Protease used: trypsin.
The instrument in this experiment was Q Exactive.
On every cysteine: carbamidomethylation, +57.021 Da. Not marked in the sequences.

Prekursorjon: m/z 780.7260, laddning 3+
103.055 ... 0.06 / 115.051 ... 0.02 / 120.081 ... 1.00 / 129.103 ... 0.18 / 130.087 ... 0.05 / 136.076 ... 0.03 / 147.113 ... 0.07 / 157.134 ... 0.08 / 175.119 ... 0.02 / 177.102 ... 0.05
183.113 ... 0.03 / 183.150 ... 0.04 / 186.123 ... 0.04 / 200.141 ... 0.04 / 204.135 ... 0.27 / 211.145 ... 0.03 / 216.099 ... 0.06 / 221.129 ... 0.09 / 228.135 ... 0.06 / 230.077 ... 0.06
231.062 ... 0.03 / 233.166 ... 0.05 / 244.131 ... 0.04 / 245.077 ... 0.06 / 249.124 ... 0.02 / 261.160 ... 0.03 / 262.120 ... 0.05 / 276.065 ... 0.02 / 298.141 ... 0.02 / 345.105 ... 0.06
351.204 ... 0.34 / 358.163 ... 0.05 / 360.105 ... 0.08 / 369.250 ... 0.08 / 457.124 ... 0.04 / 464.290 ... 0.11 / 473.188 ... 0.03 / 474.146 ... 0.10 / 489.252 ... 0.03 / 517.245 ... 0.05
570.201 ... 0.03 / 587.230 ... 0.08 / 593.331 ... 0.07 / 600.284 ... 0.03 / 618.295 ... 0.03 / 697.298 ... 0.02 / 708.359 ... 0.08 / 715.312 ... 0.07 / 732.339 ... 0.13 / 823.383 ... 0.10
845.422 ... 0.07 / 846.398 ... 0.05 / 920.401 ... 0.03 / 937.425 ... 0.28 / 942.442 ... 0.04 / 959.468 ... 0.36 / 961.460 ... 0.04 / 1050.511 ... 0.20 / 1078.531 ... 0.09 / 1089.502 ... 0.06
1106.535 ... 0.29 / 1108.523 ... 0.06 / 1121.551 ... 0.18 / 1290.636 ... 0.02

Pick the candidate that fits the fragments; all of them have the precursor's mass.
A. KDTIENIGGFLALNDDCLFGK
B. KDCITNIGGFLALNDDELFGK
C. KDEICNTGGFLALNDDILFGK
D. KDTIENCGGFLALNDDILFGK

Candidate B, KDCITNIGGFLALNDDELFGK.

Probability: 99%
Assignments: 120.081 = F immonium, 959.468 = b9, 351.204 = y3, 1106.535 = b10, 937.425 = y8, 204.135 = y2, 1050.511 = y9, 129.103 = y1-18, 1121.551 = y10, 732.339 = b6, 464.290 = y4, 474.146 = internal-NDDE, 823.383 = y7, 708.359 = y6, 360.105 = internal-DDE, 715.312 = b6-17, 147.113 = y1, 845.422 = b7, 593.331 = y5, 230.077 = internal-ND, 228.135 = internal-NI, 345.105 = internal-NDD, 245.077 = internal-DE, 1089.502 = b10-17, 216.099 = internal-TN, 130.087 = y1-17, 233.166 = internal-FL-28, 262.120 = internal-GGF, 517.245 = b4, 358.163 = b6-17^2, 186.123 = y2-18, 200.141 = internal-NI-28, 942.442 = b9-17, 244.131 = b2, 261.160 = internal-FL, 473.188 = internal-DDEL, 600.284 = b5-18, 489.252 = a4, 231.062 = internal-DD, 920.401 = y8-17, 618.295 = b5, 115.051 = internal-GG, 276.065 = internal-DC